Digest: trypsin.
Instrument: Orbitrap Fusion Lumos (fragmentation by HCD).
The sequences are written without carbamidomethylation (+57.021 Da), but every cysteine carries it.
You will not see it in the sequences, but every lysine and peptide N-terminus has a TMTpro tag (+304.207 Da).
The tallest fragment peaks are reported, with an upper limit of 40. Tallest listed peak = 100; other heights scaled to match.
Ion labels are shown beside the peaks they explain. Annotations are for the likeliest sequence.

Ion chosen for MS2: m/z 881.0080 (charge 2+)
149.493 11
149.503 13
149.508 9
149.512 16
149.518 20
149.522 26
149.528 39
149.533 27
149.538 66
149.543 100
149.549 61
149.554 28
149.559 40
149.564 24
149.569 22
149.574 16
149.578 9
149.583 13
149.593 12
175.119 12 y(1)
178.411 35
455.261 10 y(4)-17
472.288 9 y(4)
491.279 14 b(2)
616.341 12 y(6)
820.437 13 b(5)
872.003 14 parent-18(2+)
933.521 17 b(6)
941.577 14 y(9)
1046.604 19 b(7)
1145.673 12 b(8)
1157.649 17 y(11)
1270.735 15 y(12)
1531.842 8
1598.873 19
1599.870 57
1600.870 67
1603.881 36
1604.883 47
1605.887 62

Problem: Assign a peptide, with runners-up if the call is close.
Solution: GEISELLVGSPSIR - very strong

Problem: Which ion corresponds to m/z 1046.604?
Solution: The peak at m/z 1046.604 is assigned to b(7), which represents the first 7 residues (GEISELL), charge 1+.

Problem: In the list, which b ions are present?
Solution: b2, b5, b6, b7 and b8.